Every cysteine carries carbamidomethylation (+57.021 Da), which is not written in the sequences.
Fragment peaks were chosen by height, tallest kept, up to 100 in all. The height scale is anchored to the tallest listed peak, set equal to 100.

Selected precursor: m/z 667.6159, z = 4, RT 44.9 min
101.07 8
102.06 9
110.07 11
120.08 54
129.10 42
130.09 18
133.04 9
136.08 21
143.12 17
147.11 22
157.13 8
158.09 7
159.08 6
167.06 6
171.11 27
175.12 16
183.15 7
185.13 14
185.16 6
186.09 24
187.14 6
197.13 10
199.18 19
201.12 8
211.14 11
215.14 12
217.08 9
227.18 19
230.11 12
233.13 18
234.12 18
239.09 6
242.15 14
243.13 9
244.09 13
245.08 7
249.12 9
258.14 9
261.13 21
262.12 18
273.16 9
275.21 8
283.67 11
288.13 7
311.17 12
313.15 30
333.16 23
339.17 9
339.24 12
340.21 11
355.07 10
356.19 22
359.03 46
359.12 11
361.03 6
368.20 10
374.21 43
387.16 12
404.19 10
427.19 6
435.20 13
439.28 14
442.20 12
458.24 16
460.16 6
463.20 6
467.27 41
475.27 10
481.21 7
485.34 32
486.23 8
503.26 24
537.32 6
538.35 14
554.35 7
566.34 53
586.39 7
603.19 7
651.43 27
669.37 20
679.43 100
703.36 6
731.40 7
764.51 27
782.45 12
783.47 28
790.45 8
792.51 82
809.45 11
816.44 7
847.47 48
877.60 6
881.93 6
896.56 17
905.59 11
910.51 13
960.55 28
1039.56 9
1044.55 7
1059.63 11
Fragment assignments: 147.11 [y1]; 275.21 [y2]; 485.34 [y4]; 586.39 [y5]; 790.45 [y7]; 847.47 [y8]; 960.55 [y9]; 1059.63 [y10]; 881.93 [y16 2+]; 368.20 [b3]; 467.27 [b4]; 566.34 [b5]; 283.67 [b5 2+]; 679.43 [b6]; 340.21 [b6 2+]; 792.51 [b7]; 905.59 [b8]; 129.10 [y1-H2O]; 130.09 [y1-NH3]; 783.47 [y8-CH4SO]; 896.56 [y9-CH4SO]; 439.28 [a4]; 651.43 [a6]; 764.51 [a7]; 877.60 [a8]; 311.17 [internal PNV]; 339.24 [internal PLK]; 359.12 [internal DDQ]; 460.16 [internal TDDQ]; 101.07 [Imm-Q]; 102.06 [Imm-E]
Assignment: RPNVVLLLTDDQDEVLGGM(+15.99)TPLKK
Match probability: 99%
Formula: C116H199N31O38S
Share of listed intensity explained: 44%
Bonds covered: 14 of 23
Taxon: Homo sapiens
Neutral mass: 2666.434 Da

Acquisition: Taxon: Homo sapiens. Proteins were digested with trypsin. Method used for fragmentation: HCD.